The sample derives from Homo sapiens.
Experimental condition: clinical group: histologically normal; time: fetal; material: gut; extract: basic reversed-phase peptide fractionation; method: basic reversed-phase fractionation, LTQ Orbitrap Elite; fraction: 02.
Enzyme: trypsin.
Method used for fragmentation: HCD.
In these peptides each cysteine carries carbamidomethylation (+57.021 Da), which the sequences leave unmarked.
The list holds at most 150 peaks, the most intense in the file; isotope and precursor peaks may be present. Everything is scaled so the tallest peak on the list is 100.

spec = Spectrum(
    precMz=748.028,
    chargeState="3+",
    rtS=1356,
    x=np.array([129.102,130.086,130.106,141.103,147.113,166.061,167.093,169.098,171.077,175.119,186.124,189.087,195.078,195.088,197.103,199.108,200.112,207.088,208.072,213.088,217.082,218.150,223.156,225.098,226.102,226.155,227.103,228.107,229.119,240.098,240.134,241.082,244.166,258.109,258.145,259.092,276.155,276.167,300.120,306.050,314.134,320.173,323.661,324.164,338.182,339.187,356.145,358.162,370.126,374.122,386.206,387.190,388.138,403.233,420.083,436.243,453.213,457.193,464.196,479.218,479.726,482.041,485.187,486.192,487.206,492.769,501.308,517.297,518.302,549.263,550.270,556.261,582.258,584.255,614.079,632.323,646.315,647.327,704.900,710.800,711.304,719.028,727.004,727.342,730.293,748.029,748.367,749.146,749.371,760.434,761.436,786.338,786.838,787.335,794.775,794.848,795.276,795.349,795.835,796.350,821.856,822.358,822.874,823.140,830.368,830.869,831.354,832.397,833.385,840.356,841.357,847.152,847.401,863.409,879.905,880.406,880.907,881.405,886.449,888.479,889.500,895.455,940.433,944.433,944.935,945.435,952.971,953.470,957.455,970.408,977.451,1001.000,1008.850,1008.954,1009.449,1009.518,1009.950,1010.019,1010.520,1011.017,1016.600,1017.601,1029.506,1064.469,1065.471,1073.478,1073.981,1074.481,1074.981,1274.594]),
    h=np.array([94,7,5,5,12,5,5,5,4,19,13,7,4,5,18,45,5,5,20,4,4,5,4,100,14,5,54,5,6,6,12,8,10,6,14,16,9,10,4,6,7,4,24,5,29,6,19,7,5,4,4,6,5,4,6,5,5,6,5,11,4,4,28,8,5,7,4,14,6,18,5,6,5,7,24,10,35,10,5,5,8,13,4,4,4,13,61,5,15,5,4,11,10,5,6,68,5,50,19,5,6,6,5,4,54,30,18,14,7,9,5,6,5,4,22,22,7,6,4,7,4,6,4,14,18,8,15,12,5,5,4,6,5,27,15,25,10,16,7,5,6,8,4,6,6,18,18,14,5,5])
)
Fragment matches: 147.11 -> y1, 276.16 -> y2, 517.30 -> y4, 632.32 -> y5, 888.48 -> y7, 225.10 -> b2, 338.18 -> b3, 453.21 -> b4, 582.26 -> b5, 711.30 -> b6, 356.15 -> b6++, 485.19 -> b8++, 129.10 -> y1-H2O, 130.09 -> y1-NH3, 258.15 -> y2-H2O, 386.21 -> y3-H2O, 387.19 -> y3-NH3, 207.09 -> b2-H2O, 320.17 -> b3-H2O, 197.10 -> a2, 358.16 -> internal-LDE, 370.13 -> internal-EEE-H2O, 374.12 -> internal-DEE, 388.14 -> internal-EEE, 487.21 -> internal-LDEE, 130.11 -> y1-H2O iso1, 226.10 -> b2 iso1, 339.19 -> b3 iso1, 518.30 -> y4 iso1
Matches: {"SHLDEEEEQQKQKDLQEK via the M+1 peak": "90%"}
Formula: C92H149N27O38; Protein match: Phosducin-like protein (PDCL, Q13371); Position in protein: 97-114